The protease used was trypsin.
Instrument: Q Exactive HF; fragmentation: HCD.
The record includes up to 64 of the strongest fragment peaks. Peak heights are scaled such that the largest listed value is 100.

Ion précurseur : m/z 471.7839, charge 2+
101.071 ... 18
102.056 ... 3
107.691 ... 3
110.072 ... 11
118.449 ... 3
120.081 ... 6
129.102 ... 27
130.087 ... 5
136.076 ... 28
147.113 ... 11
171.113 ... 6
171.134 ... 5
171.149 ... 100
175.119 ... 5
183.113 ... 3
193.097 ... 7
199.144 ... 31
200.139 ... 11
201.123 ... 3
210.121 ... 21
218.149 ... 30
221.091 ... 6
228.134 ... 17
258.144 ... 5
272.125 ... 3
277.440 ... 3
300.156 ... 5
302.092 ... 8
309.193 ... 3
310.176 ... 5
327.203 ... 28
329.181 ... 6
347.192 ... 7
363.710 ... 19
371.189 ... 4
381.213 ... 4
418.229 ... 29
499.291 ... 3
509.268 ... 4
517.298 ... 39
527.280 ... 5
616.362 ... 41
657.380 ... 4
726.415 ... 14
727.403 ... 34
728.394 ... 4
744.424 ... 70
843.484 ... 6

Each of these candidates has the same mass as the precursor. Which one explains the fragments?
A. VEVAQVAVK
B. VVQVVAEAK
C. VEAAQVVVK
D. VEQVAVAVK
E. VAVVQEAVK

It is B, VVQVVAEAK. b and y ions matched to peaks: 3 for A, 9 for B, 4 for C, 3 for D and 3 for E.

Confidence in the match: 99%
Annotated peaks:
ion	m/z
Q immonium	101.07
E immonium	102.06
y1-H2O+	129.10
y1-NH3+	130.09
y1+	147.11
int VA	171.11
a2+	171.15
b2+	199.14
y2-H2O+	200.14
y2-NH3+	201.12
y2+	218.15
int VQ	228.13
int AEA	272.13
int VAE	300.16
b3-H2O+	309.19
b3-NH3+	310.18
b3+	327.20
y3-H2O+	329.18
y3+	347.19
y7-H2O++	363.71
int VAEA	371.19
y4+	418.23
y5-H2O+	499.29
y5+	517.30
y6+	616.36
y7-H2O+	726.42
y7-NH3+	727.40
y7+	744.42